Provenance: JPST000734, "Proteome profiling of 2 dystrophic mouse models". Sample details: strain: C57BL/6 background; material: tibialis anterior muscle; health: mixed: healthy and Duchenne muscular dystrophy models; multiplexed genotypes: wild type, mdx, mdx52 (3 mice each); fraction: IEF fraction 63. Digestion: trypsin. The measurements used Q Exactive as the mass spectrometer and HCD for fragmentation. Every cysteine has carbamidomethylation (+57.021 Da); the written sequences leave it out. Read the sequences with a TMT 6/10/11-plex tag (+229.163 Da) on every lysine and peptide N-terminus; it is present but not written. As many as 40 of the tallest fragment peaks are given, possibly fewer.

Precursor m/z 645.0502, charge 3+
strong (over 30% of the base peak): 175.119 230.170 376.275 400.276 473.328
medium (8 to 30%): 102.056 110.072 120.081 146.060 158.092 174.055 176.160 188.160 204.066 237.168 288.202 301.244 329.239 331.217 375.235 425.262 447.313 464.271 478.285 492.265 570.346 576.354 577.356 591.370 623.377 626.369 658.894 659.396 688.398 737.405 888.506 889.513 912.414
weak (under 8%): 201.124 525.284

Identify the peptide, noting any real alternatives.
TLSDKLEALESLR
Confidence: 0.99

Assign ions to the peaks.
ion	m/z
y1	175.119
y2	288.202
y3	375.235
y6	688.398
b1	331.217
b7++	623.377
b8++	658.894
y1-NH3	158.092
E immonium	102.056
intact tag	230.170
b8++ 13C	659.396

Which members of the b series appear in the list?
b1, b7 and b8.